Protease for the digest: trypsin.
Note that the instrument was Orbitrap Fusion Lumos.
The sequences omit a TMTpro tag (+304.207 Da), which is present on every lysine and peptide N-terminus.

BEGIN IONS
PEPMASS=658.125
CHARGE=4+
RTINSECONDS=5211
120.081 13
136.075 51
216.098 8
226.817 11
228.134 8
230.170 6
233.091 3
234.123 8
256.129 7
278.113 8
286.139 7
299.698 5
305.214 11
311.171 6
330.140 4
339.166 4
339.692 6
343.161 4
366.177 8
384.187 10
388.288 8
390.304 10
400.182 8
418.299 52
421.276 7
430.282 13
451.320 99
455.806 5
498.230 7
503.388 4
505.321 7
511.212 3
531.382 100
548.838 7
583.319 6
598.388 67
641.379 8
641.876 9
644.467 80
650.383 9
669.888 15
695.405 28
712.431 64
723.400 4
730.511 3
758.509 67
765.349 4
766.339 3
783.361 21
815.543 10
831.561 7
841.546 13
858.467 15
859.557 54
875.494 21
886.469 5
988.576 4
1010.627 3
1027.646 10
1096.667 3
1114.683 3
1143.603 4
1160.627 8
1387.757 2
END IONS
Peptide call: ILINTPASQGGIGDLYNFK
Confidence: almost certain
Cleavages seen: 14 of 18 | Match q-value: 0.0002 | Order not fixed by the main ion series: P6-A7, G10-I12, G13-D14
Annotated peaks: 451.320: y(1); 598.388: y(2); 299.698: y(2)^2+; 712.431: y(3); 875.494: y(4); 988.576: y(5); 1160.627: y(7); 1387.757: y(10); 418.299: b(1); 531.382: b(2); 644.467: b(3); 758.509: b(4); 859.557: b(5); 1027.646: b(7); 1114.683: b(8); 695.405: y(3)-NH3; 858.467: y(4)-NH3; 1143.603: y(7)-NH3; 841.546: b(5)-H2O; 1010.627: b(7)-NH3; 1096.667: b(8)-H2O; 390.304: a(1); 503.388: a(2); 730.511: a(4); 831.561: a(5); 216.098: internal NT; 228.134: internal IN; 256.129: internal PAS; 278.113: internal YN; 286.139: internal IGD; 330.140: internal SQGG; 343.161: internal GIGD; 384.187: internal NTPA; 498.230: internal PASQGG; 120.081: imm F; 136.075: imm Y; 305.214: cleaved tag